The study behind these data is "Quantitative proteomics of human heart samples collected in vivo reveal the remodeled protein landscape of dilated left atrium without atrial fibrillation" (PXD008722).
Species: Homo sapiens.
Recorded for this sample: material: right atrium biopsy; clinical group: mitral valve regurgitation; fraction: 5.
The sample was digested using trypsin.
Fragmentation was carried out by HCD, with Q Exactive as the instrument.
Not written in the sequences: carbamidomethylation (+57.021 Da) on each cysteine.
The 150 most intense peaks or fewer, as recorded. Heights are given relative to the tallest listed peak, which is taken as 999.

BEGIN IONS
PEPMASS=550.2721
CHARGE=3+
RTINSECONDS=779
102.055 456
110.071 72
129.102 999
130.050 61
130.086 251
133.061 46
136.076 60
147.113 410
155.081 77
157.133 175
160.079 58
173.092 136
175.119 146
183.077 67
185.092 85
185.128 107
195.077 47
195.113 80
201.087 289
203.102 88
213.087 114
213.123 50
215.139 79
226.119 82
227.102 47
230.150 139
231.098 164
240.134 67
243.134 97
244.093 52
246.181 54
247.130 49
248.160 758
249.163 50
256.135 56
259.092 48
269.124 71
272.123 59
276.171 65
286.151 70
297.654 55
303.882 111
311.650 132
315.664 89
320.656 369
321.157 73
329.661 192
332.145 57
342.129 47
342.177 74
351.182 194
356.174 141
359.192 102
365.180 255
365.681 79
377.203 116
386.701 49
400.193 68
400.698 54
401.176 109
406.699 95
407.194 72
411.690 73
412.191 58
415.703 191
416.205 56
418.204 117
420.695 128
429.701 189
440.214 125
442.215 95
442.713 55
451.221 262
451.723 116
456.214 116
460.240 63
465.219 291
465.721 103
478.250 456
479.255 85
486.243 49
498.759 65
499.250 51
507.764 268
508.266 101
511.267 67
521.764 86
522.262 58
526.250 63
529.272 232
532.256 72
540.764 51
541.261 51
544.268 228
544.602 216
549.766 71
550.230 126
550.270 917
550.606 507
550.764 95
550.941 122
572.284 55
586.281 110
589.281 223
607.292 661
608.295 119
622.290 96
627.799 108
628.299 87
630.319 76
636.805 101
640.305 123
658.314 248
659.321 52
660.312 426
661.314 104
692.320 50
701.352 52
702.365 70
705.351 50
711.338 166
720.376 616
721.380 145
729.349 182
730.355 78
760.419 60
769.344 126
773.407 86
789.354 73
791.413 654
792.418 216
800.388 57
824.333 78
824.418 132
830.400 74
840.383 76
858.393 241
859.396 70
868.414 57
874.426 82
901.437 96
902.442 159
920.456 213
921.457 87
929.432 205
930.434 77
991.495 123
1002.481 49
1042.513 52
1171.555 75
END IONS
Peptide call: ERDKEAEALETETK
Assignment confidence: 99%
Mods: none | Formula: C67H113N19O29 | Precursor error: -0.4 ppm | Taxon: Homo sapiens | Observed mass: 1647.794 Da
Assigned peaks: y(1) = 147.113, y(2) = 248.160, y(3) = 377.203, y(4) = 478.250, y(5) = 607.292, y(6) = 720.376, y(7) = 791.413, y(8) = 920.456, y(9) = 991.495, b(2) = 286.151, b(3) = 401.176, b(4) = 529.272, b(5) = 658.314, b(5)(2+) = 329.661, b(6) = 729.349, b(6)(2+) = 365.180, b(7) = 858.393, b(7)(2+) = 429.701, b(8) = 929.432, b(8)(2+) = 465.219, b(9) = 1042.513, b(9)(2+) = 521.764, b(10) = 1171.555, b(10)(2+) = 586.281, b(11)(2+) = 636.805, y(1)-18 = 129.102, y(1)-17 = 130.086, y(2)-18 = 230.150, y(3)-18 = 359.192, y(4)-18 = 460.240, y(5)-18 = 589.281, y(6)-18 = 702.365, y(7)-18 = 773.407, y(8)-18 = 902.442, b(2)-17 = 269.124, b(4)-18(2+) = 256.135, b(5)-18 = 640.305, b(5)-18(2+) = 320.656, b(6)-18 = 711.338, b(6)-18(2+) = 356.174, b(7)-18 = 840.383, b(7)-18(2+) = 420.695, b(8)-18(2+) = 456.214, b(11)-18(2+) = 627.799, b(12)-18(2+) = 692.320, a(1) = 102.055, a(5) = 630.319, a(6) = 701.352, a(7) = 830.400, a(8) = 901.437, parent-18(3+) = 544.268, parent(3+) = 550.270, int(AL-28) = 157.133, int(EA-28) = 173.092, int(EA-18) = 183.077, int(AL) = 185.128, int(EA) = 201.087, int(ET-28) = 203.102, int(ET-18) = 213.087, int(LE-28) = 215.139, int(ET) = 231.098, int(LE) = 243.134, int(AEA) = 272.123, int(TET) = 332.145, y(2) isotope = 249.163, b(5)-18(2+) isotope = 321.157, b(6)(2+) isotope = 365.681, b(8)(2+) isotope = 465.721, y(4) isotope = 479.255, b(9)(2+) isotope = 522.262, parent-18(3+) isotope = 544.602, parent(3+) isotope = 550.606, parent(3+) 2nd isotope = 550.941, y(5) isotope = 608.295, b(11)-18(2+) isotope = 628.299, b(5) isotope = 659.321, y(6) isotope = 721.380, b(6) isotope = 730.355, y(7) isotope = 792.418, b(7) isotope = 859.396, y(8) isotope = 921.457, b(8) isotope = 930.434